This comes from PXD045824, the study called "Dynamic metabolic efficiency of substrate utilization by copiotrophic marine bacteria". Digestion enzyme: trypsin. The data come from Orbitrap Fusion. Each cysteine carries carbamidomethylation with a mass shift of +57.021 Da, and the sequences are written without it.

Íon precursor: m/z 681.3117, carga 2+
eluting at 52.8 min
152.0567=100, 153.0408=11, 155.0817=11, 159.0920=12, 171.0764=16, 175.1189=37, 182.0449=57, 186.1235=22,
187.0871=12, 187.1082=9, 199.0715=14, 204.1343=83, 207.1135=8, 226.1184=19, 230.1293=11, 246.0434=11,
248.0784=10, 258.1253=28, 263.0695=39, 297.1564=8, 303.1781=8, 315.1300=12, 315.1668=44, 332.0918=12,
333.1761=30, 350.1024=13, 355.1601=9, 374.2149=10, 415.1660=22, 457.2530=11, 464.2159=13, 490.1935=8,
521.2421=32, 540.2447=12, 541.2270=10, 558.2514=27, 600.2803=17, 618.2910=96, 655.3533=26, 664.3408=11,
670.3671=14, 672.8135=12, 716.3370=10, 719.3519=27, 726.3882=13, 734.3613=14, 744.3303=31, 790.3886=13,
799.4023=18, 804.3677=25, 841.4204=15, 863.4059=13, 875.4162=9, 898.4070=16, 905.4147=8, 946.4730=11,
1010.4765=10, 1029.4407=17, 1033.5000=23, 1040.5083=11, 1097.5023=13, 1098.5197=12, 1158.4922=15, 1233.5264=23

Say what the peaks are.
int. PG = 155.0817 | imm. W = 159.0920 | b2 = 186.1235 | y2-NH3 = 187.1082 | y2 = 204.1343 | b3-H2O = 297.1564 | int. GEQ = 315.1300 | b3 = 315.1668 | y3 = 333.1761 | int. PGME = 415.1660 | y4 = 464.2159 | y5 = 521.2421 | b5-H2O = 540.2447 | b5-NH3 = 541.2270 | b5 = 558.2514 | y6-H2O = 600.2803 | y6 = 618.2910 | a6 = 716.3370 | b6 = 744.3303 | y7 = 804.3677 | b8 = 898.4070 | b9 = 1029.4407 | b10 = 1158.4922 | y11 = 1233.5264

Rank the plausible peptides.
KGEQDWPGMEGK [near certain]
Further peaks fit a co-eluting peptide: DM[Oxidation]SFENVM[Oxidation]AQR (2+), giving y1 = 175.1189 | b2 = 263.0695 | y2 = 303.1781 | b3 = 350.1024 | y3 = 374.2149 | y6 = 734.3613 | y7 = 863.4059 | y8 = 1010.4765 | y9 = 1097.5023